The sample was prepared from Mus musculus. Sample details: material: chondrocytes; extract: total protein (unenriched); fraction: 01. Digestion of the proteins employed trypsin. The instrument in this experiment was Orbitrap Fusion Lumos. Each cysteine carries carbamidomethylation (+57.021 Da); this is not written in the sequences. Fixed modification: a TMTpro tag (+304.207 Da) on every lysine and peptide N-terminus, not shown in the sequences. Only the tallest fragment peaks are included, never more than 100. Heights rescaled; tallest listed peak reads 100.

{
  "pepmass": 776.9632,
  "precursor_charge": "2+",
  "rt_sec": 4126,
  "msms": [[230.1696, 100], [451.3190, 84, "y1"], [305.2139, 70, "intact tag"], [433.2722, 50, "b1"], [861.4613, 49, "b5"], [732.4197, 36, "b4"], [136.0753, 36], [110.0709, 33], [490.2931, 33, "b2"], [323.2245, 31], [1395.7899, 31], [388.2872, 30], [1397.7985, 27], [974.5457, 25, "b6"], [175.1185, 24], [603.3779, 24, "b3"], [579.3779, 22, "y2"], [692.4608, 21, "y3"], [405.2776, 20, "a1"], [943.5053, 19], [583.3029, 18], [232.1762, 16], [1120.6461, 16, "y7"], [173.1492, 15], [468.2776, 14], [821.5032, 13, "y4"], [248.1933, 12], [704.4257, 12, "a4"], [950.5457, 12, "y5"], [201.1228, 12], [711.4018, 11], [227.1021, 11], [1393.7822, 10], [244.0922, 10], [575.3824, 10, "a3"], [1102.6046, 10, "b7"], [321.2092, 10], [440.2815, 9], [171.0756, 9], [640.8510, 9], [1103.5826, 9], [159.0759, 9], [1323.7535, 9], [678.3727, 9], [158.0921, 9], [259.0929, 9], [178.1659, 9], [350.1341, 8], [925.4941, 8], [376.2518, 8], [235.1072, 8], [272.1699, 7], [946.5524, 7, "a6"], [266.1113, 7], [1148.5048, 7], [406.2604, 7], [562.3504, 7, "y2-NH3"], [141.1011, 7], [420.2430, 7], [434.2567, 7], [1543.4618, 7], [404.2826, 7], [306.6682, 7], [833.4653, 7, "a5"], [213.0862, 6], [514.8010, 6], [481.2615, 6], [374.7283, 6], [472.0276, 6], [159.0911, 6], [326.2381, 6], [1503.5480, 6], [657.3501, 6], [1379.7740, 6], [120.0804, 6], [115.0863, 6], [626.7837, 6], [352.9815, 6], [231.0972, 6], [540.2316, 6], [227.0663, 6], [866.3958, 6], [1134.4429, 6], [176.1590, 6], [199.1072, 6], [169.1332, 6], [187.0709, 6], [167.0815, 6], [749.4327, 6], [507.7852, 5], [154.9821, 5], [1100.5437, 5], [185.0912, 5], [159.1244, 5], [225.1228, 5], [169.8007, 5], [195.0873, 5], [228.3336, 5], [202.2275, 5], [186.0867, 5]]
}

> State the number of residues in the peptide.
It has 8 residues.

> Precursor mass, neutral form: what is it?
Mass (neutral) 1551.912 Da, computed as (m/z − 1.00728) × 2.

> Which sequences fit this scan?
QGLEELQK, 0.99

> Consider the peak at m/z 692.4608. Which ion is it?
The signal at m/z 692.4608 is annotated y3: the last 3 residues (LQK), charge 1+.

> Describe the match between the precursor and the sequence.
Compared with the calculated m/z (776.9632), the error amounts to +0.1 ppm.

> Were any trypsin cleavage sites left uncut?
No site was missed.